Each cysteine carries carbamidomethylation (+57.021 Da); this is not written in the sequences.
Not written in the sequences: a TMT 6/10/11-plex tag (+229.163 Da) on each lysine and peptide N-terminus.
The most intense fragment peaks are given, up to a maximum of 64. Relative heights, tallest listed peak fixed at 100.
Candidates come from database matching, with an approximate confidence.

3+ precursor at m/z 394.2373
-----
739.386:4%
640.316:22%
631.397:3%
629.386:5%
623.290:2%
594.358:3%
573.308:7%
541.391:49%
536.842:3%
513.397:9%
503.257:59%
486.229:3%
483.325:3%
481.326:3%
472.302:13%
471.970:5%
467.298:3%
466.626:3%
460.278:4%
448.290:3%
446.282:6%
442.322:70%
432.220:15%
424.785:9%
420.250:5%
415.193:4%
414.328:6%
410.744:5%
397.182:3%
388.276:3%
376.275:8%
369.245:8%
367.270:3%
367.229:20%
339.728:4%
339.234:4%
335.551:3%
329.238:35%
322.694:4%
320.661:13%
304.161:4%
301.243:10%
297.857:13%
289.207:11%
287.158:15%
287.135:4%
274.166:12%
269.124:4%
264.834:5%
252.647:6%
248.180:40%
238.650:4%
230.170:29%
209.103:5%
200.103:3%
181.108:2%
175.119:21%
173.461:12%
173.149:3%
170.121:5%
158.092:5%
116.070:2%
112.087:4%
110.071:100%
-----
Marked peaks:
175.119 → y1
304.161 → y2
432.220 → y3
503.257 → y4
640.316 → y5
320.661 → y5²⁺
739.386 → y6
329.238 → b1
442.322 → b2
541.391 → b3
339.728 → b4²⁺
158.092 → y1-NH3
287.135 → y2-NH3
415.193 → y3-NH3
486.229 → y4-NH3
623.290 → y5-NH3
301.243 → a1
414.328 → a2
513.397 → a3
181.108 → int. HA-CO
200.103 → int. AQ
209.103 → int. HA
110.071 → imm(H)
112.087 → imm(R-NH3)
230.170 → whole tag
Match: VLVHAQER - very high, 99%
Mods: only the fixed ones; Formula: C49[13C]4H90N15[15N]O14; Calculated monoisotopic mass: 1179.6927 Da; Mass error: -2.2 ppm; Matched intensity: 64%; Cleavages seen: 7 of 7; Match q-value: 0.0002; Order not shown by the fragments: none

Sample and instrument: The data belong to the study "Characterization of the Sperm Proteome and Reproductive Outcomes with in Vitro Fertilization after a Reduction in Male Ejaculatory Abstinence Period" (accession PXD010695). Origin (species): Homo sapiens. Recorded for this sample: material: sperm from semen; clinical group: normal. The peptides come from proteins digested with trypsin. Precursors were fragmented using HCD; instrument: Orbitrap Fusion.